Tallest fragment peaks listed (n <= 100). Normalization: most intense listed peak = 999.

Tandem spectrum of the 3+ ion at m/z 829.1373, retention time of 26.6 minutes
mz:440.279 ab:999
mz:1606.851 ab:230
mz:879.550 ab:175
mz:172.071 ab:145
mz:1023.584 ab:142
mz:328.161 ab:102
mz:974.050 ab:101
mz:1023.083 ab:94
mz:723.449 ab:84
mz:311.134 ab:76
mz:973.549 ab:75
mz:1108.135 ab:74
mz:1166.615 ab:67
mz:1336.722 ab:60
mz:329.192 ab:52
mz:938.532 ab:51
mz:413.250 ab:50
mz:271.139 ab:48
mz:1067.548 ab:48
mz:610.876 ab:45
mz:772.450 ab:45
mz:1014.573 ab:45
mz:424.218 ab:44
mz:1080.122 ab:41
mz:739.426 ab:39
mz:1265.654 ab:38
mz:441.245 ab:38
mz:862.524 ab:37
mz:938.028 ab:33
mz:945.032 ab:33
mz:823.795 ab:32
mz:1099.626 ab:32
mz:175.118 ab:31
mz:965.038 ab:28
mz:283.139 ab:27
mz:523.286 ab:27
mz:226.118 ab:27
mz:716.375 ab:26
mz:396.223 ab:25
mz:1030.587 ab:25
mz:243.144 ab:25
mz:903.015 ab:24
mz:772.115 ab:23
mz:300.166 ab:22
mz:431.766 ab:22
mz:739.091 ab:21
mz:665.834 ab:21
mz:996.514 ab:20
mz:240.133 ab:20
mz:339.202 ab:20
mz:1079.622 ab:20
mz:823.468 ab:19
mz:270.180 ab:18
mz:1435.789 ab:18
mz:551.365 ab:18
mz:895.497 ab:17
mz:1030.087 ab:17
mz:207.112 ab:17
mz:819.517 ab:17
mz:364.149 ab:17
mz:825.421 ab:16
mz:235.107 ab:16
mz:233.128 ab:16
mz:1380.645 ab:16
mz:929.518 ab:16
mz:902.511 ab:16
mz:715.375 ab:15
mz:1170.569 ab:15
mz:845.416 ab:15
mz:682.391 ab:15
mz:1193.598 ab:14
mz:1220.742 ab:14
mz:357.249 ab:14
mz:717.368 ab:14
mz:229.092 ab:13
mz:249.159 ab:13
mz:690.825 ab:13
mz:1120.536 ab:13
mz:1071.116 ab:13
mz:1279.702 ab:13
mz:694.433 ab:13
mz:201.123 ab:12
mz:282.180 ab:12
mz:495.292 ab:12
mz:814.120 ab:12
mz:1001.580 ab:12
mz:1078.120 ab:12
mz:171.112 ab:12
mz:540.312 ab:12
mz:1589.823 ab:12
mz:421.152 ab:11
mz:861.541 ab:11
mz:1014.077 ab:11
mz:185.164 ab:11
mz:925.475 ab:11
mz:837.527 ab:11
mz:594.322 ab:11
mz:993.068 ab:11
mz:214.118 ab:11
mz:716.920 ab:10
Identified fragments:
ion	m/z
internal-GI	171.112
b2	172.071
y1	175.118
internal-NV	214.118
a3	243.144
internal-VGI	270.180
b3	271.139
internal-PAL	282.180
a4	300.166
b4-NH3	311.134
b4	328.161
y3	329.192
a5	413.250
b5-NH3	424.218
y8-NH3^2+	431.766
y8^2+	440.279
b5	441.245
b6-NH3	523.286
b6	540.312
internal-PALLR	551.365
b7-NH3	594.322
y11^2+	610.876
b8	682.391
y6-NH3	694.433
y13^2+	716.920
y21^3+	739.091
y21^3+ iso1	739.426
y22^3+	772.115
y22^3+ iso1	772.450
p-NH3^3+	823.468
p-NH3^3+ iso1	823.795
y8-NH3	862.524
y8	879.550
y16^2+	902.511
y16^2+ iso1	903.015
y17-NH3^2+	929.518
y17^2+	938.028
y17^2+ iso1	938.532
y18-NH3^2+	965.038
y18^2+	973.549
y18^2+ iso1	974.050
y19-H2O^2+	1014.077
y19-NH3^2+	1014.573
y19^2+	1023.083
y19^2+ iso1	1023.584
y20-NH3^2+	1071.116
y20^2+	1079.622
y20^2+ iso1	1080.122
y21-NH3^2+	1099.626
y21^2+	1108.135
y11	1220.742
b13	1265.654
b16-NH3	1589.823
b16	1606.851
Matches:
1. GNVGIVAATNRPDILDPALLRPGR (99%)
Modifications: none | Error: -1.0 ppm | Explained intensity: 78% | Bond coverage: 12 of 23 | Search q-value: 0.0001 | Measured neutral mass: 2484.390 Da

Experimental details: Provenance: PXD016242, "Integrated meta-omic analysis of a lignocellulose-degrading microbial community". A cellulose-degrading, methane-producing microbial consortium (SEM1b) enriched from a biogas reactor was grown on spruce cellulose and sampled over its life cycle at eight time points in triplicate flasks. Metaproteomics, with metatranscriptomics and metabolomics, was used to estimate absolute protein and RNA levels and protein-to-RNA ratios per population over time. The sample: organism: SEM1b microbial consortium (Ruminiclostridium thermocellum, Coprothermobacter proteolyticus, Methanothermobacter thermautotrophicus and others); material: cells from culture; medium: spruce cellulose medium; time: 18 h. Digestion: trypsin. MS instrument: Q Exactive | fragmentation: HCD.